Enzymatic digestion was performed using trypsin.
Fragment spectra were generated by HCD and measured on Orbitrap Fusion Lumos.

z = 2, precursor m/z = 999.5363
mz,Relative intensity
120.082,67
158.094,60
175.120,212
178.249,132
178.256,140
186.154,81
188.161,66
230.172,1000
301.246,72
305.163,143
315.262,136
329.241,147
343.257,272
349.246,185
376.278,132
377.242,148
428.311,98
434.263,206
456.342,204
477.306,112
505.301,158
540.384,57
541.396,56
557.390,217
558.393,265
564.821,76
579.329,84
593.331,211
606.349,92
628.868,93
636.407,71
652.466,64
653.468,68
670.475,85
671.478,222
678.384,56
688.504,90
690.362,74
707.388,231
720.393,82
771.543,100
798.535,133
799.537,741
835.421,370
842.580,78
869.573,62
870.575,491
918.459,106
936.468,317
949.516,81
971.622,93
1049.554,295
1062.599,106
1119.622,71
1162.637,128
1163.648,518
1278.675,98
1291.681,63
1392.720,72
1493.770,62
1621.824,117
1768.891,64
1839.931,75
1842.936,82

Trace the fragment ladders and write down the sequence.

The precursor ion at m/z 999.5363 carries charge 2+, so its neutral mass is 1997.058 Da.

Reading from the C-terminal end, the y series starts at water plus a proton (19.018):
y1 175.120: +156.102 = R
y? 579.329: +404.209 = a stretch of undetermined residues
y? 707.388: +128.059 = Q
y? 949.516: +242.128 = possibly E + L/I (order not shown)
y? 1062.599: +113.083 = L/I
y? 1163.648: +101.049 = T
y? 1278.675: +115.027 = D
y? 1392.720: +114.045 = N
y? 1493.770: +101.050 = T
y? 1621.824: +128.054 = possibly Q, or A + G (order not shown)
Subtracting the last y ion from MH+: 376.24 = F with the terminal +229.16

b ladder from the N-terminus, baseline proton = 1.007:
b1 377.242: +376.235 = F with the terminal +229.16
b2 434.263: +57.021 = G
b3 505.301: +71.038 = A
b4 606.349: +101.048 = T
b5 720.393: +114.044 = N
b6 835.421: +115.028 = D
b7 936.468: +101.047 = T
b8 1049.554: +113.086 = L/I
b9 1162.637: +113.083 = L/I
b10 1291.681: +129.044 = E

So far the sequence reads [+229.1629]-FGATNDTLLEQ(404.209 Da)R, with masses in place of the unread parts. Each L may be isoleucine.

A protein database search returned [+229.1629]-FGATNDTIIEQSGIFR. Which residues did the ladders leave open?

Gap 404.209 -> SGIF (404.206)
Total: 1997.042 Da calculated, 1997.058 Da from the precursor.

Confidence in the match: 99%
Fragment matches: 120.082 (imm F) | 158.094 (y1-NH3) | 175.120 (y1) | 230.172 (tag ion) | 305.163 (y2-NH3) | 349.246 (a1) | 377.242 (b1) | 434.263 (b2) | 477.306 (a3) | 505.301 (b3) | 579.329 (y5) | 606.349 (b4) | 690.362 (y6-NH3) | 707.388 (y6) | 720.393 (b5) | 835.421 (b6) | 918.459 (b7-H2O) | 936.468 (b7) | 949.516 (y8) | 1049.554 (b8) | 1062.599 (y9) | 1162.637 (b9) | 1163.648 (y10) | 1278.675 (y11) | 1291.681 (b10) | 1392.720 (y12) | 1493.770 (y13) | 1621.824 (y15)